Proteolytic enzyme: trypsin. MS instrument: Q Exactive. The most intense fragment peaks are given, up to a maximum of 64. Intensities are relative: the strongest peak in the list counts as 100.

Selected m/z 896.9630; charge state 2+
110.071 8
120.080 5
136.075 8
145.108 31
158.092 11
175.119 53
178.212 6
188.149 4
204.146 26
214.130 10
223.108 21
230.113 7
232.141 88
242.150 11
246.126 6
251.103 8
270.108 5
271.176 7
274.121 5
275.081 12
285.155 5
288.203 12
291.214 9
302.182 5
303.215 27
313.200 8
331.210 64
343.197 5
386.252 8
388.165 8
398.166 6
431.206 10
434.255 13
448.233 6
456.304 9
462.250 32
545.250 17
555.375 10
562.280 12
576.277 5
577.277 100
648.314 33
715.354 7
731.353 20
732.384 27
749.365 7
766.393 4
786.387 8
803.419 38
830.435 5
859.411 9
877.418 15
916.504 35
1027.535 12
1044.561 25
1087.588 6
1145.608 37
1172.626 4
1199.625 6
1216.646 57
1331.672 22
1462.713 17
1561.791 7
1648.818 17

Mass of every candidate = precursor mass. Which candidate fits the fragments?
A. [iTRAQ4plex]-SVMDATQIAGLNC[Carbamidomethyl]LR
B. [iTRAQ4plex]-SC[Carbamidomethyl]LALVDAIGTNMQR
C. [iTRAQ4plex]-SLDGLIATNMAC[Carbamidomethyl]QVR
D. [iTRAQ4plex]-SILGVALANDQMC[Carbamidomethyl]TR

Select A ([iTRAQ4plex]-SVMDATQIAGLNC[Carbamidomethyl]LR). Looking at matched b and y ions, we get 20 for A, 4 for B, 4 for C and 3 for D.

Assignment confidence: 0.99
Assigned peaks:
m/z 175.119: y1 +R
m/z 288.203: y2 +L
m/z 448.233: y3 +C[Carbamidomethyl]
m/z 562.280: y4 +N
m/z 732.384: y6 +GL
m/z 803.419: y7 +A
m/z 916.504: y8 +I
m/z 1044.561: y9 +Q
m/z 1145.608: y10 +T
m/z 1216.646: y11 +A
m/z 1331.672: y12 +D
m/z 1462.713: y13 +M
m/z 1561.791: y14 +V
m/z 232.141: b1 +[iTRAQ4plex]-S
m/z 331.210: b2 +V
m/z 462.250: b3 +M
m/z 577.277: b4 +D
m/z 648.314: b5 +A
m/z 749.365: b6 +T
m/z 877.418: b7 +Q
m/z 158.092: y1-NH3
m/z 271.176: y2-NH3
m/z 431.206: y3-NH3
m/z 545.250: y4-NH3
m/z 715.354: y6-NH3
m/z 786.387: y7-NH3
m/z 1027.535: y9-NH3
m/z 1199.625: y11-NH3
m/z 313.200: b2-H2O
m/z 731.353: b6-H2O
m/z 859.411: b7-H2O
m/z 204.146: a1
m/z 303.215: a2
m/z 434.255: a3
m/z 230.113: TQ internal
m/z 242.150: QI internal
m/z 246.126: C[Carbamidomethyl]L-CO internal
m/z 274.121: C[Carbamidomethyl]L internal
m/z 275.081: NC[Carbamidomethyl] internal
m/z 285.155: GLN internal
m/z 343.197: TQI internal
m/z 388.165: LNC[Carbamidomethyl] internal
m/z 145.108: intact tag